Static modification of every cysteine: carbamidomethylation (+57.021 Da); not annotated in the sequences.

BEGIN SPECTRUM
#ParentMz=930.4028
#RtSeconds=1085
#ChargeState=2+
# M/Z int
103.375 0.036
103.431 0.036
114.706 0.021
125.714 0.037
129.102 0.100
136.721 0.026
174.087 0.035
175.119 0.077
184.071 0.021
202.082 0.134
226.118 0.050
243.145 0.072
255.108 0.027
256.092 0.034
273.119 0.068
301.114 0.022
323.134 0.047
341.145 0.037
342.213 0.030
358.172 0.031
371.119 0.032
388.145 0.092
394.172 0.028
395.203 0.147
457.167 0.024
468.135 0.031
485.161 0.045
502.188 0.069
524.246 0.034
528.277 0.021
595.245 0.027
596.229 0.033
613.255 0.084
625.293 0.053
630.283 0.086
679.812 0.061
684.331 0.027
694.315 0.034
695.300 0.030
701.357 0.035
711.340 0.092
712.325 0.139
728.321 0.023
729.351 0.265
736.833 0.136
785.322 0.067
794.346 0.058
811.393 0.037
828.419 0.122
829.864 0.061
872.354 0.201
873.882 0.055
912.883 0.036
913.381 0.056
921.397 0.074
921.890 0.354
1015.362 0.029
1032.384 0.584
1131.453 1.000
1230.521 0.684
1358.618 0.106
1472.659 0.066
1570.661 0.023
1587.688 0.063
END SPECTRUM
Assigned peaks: 1131.453 = y9 | 1230.521 = y10 | 1032.384 = y8 | 921.890 = prec-17^2 | 729.351 = b7 | 872.354 = y7 | 395.203 = y3 | 712.325 = b7-17 | 736.833 = y12^2 | 202.082 = b2 | 828.419 = b8 | 1358.618 = y11 | 388.145 = b4 | 711.340 = b7-18 | 630.283 = b6 | 613.255 = b6-17 | 175.119 = y1 | 921.397 = prec-18^2 | 243.145 = int NK | 502.188 = b5 | 273.119 = b3 | 785.322 = y6 | 1472.659 = y12 | 1587.688 = y13 | 679.812 = y11^2 | 829.864 = y14^2 | 794.346 = y13^2 | 625.293 = y5 | 485.161 = b5-17 | 811.393 = b8-17 | 174.087 = a2 | 701.357 = a7 | 524.246 = y4 | 256.092 = b3-17 | 371.119 = b4-17 | 358.172 = int DNK | 342.213 = int NKV | 1015.362 = y8-17 | 255.108 = b3-18 | 728.321 = y12-17^2 | 1570.661 = y13-17 | 301.114 = int ADN | 184.071 = b2-18
Sequence: NSADNKVVCSCTEGYR (0.99)
Modifications: only the fixed ones; Theoretical neutral mass: 1858.7938 Da; Bonds covered: 13 of 15; From protein: Coagulation factor IX (F9, P00740); Protein's organism: Homo sapiens; Precursor neutral mass: 1858.791 Da; Residues whose order the peaks leave open: N1-S2, G14-Y15

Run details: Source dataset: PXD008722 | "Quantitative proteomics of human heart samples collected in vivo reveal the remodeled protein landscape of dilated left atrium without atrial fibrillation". Organism(s): Homo sapiens. Conditions of this sample: material: right atrium biopsy; clinical group: mitral valve regurgitation; fraction: 4. The digesting enzyme was trypsin. Fragmentation was carried out by HCD, with Q Exactive as the instrument.